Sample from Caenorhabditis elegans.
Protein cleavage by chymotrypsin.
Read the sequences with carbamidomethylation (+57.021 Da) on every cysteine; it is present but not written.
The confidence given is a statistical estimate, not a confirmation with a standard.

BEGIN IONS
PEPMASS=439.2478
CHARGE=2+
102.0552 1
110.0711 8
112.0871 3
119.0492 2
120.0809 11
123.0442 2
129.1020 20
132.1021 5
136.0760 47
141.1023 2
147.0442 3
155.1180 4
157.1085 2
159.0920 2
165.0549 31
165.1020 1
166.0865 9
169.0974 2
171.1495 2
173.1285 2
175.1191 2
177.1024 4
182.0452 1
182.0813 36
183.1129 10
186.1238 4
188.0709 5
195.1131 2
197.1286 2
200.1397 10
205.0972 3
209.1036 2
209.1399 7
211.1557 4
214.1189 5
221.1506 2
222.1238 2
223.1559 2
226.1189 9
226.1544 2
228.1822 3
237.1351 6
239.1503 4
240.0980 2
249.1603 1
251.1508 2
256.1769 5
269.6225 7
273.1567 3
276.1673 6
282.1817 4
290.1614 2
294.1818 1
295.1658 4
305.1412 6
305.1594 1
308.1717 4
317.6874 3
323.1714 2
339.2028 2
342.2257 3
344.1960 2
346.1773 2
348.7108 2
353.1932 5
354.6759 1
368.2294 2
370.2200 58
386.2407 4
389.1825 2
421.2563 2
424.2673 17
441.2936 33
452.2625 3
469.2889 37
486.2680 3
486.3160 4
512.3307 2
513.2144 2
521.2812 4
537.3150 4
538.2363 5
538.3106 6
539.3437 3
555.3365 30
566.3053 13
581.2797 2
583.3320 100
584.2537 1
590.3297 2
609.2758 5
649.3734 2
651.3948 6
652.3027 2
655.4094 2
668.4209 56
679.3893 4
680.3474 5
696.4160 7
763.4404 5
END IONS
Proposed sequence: RVNVNLY (prob. 99%)
Chemical formula: C39H64N12O11
Calculated monoisotopic mass: 876.4818 Da
Explained intensity: 59%
Cleavages seen: 5 of 6
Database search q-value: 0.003
Source protein: Galectin (lec-5, G5EFI4)
Precursor neutral mass: 876.481 Da
Cleavage: one end was not made by the enzyme
Assigned peaks:
Imm-R-NH3	112.09
Imm-Y	136.08
y1	182.08
int VN-CO	186.12
int VN	214.12
a2	228.18
b2-NH3	239.15
b2	256.18
y2	295.17
a3	342.23
b6++	348.71
b3-NH3	353.19
b3	370.22
a4	441.29
b4-NH3	452.26
b4	469.29
a5	555.34
b5-NH3	566.31
b5	583.33
a6	668.42
b6-NH3	679.39
b6	696.42